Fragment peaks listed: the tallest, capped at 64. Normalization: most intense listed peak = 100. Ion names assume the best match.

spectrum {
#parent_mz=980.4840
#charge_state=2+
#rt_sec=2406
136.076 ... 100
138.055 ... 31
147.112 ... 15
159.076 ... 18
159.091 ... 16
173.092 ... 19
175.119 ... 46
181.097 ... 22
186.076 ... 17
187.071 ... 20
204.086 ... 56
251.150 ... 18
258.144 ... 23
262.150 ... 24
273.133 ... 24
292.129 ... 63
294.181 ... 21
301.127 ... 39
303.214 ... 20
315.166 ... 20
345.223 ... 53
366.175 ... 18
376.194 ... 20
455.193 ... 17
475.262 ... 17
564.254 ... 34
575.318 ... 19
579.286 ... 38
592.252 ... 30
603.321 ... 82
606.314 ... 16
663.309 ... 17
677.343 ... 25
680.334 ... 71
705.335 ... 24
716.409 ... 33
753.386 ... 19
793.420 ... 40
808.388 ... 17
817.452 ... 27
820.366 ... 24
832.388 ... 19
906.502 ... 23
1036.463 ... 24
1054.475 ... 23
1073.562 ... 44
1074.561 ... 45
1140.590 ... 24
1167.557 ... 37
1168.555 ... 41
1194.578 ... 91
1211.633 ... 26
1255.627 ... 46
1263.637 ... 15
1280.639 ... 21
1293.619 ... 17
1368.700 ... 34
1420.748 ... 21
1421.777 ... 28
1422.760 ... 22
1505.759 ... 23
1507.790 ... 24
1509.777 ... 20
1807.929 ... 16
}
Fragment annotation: {"imm Y": 136.08, "y1": 147.11, "b2": 292.13, "y2": 294.18, "int HLD": 366.18, "b3": 455.19, "a4": 564.25, "y5": 579.29, "b4": 592.25, "y6-NH3": 663.31, "a5": 677.34, "y6": 680.33, "b5": 705.34, "y13++": 753.39, "y7": 793.42, "b6": 820.37, "y8": 906.50, "b8-H2O": 1036.46, "b8": 1054.48, "y10": 1140.59, "b9": 1167.56, "b9 isotope": 1168.56, "y11": 1255.63, "b10": 1280.64, "y12": 1368.70, "y13": 1505.76}
Candidate peptides: {"YQYHLDSFIITGNNFK": "confident"}
PTMs: none | Elemental formula: C92H130N22O26 | Protein match: Apolipophorins (apolpp, Q9V496)

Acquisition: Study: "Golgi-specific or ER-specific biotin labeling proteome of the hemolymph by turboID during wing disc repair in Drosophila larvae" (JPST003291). Taxon: Drosophila melanogaster. Proteolysis: trypsin. MS instrument: Q Exactive | fragmentation: HCD.